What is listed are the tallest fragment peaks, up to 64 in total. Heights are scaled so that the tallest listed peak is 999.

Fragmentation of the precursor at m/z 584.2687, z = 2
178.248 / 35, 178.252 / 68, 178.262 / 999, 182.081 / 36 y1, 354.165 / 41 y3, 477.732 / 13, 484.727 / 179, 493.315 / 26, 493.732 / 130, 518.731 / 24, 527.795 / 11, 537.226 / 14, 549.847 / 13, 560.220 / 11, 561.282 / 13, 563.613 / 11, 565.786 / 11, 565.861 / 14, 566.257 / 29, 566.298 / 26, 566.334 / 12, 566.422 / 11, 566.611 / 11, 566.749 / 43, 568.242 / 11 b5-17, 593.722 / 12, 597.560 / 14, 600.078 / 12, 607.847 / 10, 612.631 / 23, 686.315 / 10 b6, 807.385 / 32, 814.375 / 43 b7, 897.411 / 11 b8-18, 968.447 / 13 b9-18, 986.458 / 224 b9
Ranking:
1. NPPEFTQTAY - 90%
Modifications: none
Formula: C53H74N12O18
Bond coverage: 3 of 9
Source protein: Protocadherin Fat 1 (FAT1, Q14517)
Protein positions: 459-468
Protein's organism: Homo sapiens
Neutral mass: 1166.523 Da

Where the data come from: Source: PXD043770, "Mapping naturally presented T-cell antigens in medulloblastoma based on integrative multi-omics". This sample is of Homo sapiens origin. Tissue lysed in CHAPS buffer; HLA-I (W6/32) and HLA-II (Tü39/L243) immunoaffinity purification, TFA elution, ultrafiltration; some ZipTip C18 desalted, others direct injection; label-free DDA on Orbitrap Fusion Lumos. Experimental condition: material: brain tumor tissue; clinical group: medulloblastoma; extract: HLA class I immunoprecipitation (W6/32). Digestion: none; peptides measured without protease treatment. The fragmentation method was CID, and the measurements were made on Orbitrap Fusion Lumos.